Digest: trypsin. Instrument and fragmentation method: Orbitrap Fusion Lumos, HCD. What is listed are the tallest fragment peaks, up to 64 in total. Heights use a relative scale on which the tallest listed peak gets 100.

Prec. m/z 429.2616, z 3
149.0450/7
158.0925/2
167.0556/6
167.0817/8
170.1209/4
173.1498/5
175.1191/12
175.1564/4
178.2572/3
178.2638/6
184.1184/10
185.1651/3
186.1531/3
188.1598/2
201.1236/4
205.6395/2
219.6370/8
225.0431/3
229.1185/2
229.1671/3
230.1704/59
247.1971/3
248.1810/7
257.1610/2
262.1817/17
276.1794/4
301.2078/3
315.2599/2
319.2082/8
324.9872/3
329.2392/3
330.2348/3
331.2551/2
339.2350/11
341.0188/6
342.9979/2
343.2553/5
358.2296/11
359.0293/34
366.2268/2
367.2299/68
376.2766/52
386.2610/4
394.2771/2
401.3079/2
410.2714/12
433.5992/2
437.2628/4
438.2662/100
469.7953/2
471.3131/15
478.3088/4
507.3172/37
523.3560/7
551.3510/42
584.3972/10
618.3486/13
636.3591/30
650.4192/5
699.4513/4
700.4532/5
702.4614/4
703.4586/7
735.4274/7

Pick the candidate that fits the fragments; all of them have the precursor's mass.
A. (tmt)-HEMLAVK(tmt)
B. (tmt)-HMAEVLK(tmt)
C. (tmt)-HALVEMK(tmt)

Candidate C: (tmt)-HALVEMK(tmt).

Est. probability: 99%
Ions assigned: 184.12 = b1 2+ | 201.12 = int(VE-CO) | 219.64 = b2 2+ | 229.12 = int(VE) | 230.17 = tag ion | 276.18 = b3 2+ | 339.24 = a1 | 367.23 = b1 | 376.28 = y1 | 410.27 = a2 | 438.27 = b2 | 507.32 = y2 | 523.36 = a3 | 551.35 = b3 | 618.35 = y3-H2O | 636.36 = y3 | 650.42 = b4 | 735.43 = y4